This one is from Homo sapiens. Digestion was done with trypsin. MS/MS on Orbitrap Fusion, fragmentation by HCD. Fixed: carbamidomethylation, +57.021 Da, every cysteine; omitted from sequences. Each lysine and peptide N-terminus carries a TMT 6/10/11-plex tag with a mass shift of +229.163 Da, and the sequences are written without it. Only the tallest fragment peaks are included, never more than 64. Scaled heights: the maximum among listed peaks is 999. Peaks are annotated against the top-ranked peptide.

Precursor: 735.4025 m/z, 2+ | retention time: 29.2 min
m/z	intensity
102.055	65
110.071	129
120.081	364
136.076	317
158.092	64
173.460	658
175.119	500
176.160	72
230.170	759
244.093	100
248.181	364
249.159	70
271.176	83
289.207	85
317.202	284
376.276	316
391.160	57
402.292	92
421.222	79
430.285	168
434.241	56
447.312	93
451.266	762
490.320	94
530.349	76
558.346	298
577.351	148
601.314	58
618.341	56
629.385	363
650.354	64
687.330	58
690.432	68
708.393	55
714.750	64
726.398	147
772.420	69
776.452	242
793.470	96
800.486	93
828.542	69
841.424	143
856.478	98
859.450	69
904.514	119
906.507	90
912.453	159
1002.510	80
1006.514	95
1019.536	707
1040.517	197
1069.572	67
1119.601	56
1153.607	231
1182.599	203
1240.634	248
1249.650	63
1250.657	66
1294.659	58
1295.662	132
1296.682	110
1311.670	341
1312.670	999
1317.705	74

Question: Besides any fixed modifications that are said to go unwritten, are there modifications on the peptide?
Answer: None to report.

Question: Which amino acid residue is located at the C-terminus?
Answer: R, arginine.

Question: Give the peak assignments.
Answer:
y1: 175.119
y3: 451.266
y6: 841.424
y7: 912.453
y8: 1040.517
y9: 1153.607
b1: 317.202
b2: 430.285
b3: 558.346
b4: 629.385
b5: 776.452
b6: 904.514
b7: 1019.536
b8: 1182.599
y1-NH3: 158.092
y2-NH3: 271.176
y3-NH3: 434.241
b7-NH3: 1002.510
a1: 289.207
a2: 402.292
a3: 530.349
prec-H2O²⁺: 726.398
QD internal: 244.093
FQD internal: 391.160
immonium F: 120.081
immonium Y: 136.076
intact tag: 230.170

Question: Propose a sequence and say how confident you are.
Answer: SLQAFQDYIR (confidence 99%)

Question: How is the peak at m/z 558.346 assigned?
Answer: The annotation at m/z 558.346 is b3, which stands for the first 3 residues (SLQ), charge 1+.

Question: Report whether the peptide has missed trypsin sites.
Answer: None.